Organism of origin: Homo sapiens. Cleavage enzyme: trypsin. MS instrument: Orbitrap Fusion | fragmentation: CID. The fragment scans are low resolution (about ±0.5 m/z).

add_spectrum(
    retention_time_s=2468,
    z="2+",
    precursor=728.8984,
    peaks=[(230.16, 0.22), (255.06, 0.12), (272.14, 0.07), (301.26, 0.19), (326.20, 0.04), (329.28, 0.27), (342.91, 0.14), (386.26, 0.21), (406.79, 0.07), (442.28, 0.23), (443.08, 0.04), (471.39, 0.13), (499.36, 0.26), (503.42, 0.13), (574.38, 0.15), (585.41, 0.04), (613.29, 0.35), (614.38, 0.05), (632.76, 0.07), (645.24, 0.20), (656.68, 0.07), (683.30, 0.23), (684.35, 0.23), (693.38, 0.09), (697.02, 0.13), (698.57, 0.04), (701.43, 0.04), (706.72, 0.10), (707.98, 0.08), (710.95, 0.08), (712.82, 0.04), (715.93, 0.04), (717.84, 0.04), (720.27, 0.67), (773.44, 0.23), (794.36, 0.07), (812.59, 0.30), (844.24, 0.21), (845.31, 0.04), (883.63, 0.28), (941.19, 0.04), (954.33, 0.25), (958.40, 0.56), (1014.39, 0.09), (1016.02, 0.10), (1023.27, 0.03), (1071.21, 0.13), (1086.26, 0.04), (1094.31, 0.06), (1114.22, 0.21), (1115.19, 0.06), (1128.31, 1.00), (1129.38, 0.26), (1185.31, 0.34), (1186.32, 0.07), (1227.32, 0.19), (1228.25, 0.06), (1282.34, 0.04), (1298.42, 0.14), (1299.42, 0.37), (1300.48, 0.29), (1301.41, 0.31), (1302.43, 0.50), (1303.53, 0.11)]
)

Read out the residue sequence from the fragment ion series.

Precursor m/z = 728.8984, charge = 2+, neutral mass = 1455.782 Da.

y ladder, starting at 19.018 for water plus a proton, read from the C-terminus:
y2 272.14: +253.12 = maybe P + R; order not shown
y3 342.91: +70.77 = A
y5 574.38: +231.47 = maybe A + C(+57.02); order not shown
y6 645.24: +70.86 = A
y7 773.44: +128.20 = Q
y8 844.24: +70.80 = A
y9 958.40: +114.16 = N
y11 1128.31: +169.91 = maybe A + V, or G + L/I; order not shown
How far from the last y ion to MH+? 328.48 = V with the terminal +229.16

From the N-terminus, the b series, with one proton (1.007) as its origin:
b1 329.28: +328.27 = V with the terminal +229.16
b2 386.26: +56.98 = G
b3 499.36: +113.10 = L/I
b4 613.29: +113.93 = N
b6 812.59: +199.30 = maybe A + Q; order not shown
b7 883.63: +71.04 = A
b8 954.33: +70.70 = A
b10 1185.31: +230.98 = maybe A + C(+57.02); order not shown
The whole peptide (MH+ - H2O) lies 253.47 above the last b ion, matching maybe P + R; order not shown

Between the cleavages of b 954.33 and y 342.91, by the precursor mass: 160.56 = C(+57.02)

These singly charged ions give only part of the sequence: (tmt)-VGLNAQAAC(cam)A{253.12}. I and L are not distinguished.

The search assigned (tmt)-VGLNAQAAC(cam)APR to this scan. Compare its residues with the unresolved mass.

Gap 253.12 -> PR (253.154)
Whole peptide: calculated 1455.782 Da, measured 1455.782.

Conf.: 0.99
Labelled peaks:
  255.06 y2-NH3
  272.14 y2
  301.26 a1
  326.20 y3-NH3
  329.28 b1
  342.91 y3
  386.26 b2
  471.39 a3
  499.36 b3
  574.38 y5
  585.41 a4
  613.29 b4
  614.38 b4 M+1
  645.24 y6
  773.44 y7
  794.36 b6-H2O
  812.59 b6
  844.24 y8
  845.31 y8 M+1
  883.63 b7
  954.33 b8
  958.40 y9
  1128.31 y11
  1129.38 y11 M+1
  1185.31 b10
  1186.32 b10 M+1